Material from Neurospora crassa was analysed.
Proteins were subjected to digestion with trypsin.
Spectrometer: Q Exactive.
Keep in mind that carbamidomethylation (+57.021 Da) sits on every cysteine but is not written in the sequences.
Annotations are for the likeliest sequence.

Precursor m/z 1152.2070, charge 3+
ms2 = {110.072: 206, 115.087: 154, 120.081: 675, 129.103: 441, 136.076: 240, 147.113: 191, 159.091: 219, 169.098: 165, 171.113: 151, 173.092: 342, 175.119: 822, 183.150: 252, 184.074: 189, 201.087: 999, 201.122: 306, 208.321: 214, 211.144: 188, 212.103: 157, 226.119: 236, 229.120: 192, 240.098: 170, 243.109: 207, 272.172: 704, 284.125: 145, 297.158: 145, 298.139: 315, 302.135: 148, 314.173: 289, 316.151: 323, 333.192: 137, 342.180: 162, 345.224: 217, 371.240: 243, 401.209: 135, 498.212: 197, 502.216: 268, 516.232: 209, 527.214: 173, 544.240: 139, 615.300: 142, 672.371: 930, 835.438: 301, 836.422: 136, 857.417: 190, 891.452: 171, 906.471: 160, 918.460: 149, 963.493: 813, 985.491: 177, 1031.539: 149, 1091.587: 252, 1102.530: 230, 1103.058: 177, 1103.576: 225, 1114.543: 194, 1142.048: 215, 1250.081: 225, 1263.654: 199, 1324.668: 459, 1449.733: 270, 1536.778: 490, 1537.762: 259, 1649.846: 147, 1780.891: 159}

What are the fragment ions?
136.076 immonium Y; 171.113 internal AV; 173.092 a2; 175.119 y1; 201.087 b2; 201.122 internal IS; 229.120 y4-NH3 2+; 243.109 internal GNA; 284.125 internal SDV-H2O; 298.139 internal ISD-H2O; 302.135 internal SDV; 314.173 b3; 316.151 internal ISD; 342.180 internal VGNA; 345.224 y3; 401.209 b4; 498.212 b5-H2O; 516.232 b5; 615.300 b6; 672.371 y6; 835.438 y7; 857.417 b9; 906.471 y8; 963.493 y9; 1091.587 y10; 1142.048 y22 2+; 1250.081 y24 2+; 1263.654 y12; 1449.733 y14; 1536.778 y15; 1649.846 y16; 1780.891 y17

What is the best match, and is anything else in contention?
AEISDVGNAVTDGADCVMLSGETAKGAYPTEAVR
Est. probability: 99%

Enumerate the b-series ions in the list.
b2, b3, b4, b5, b6 and b9.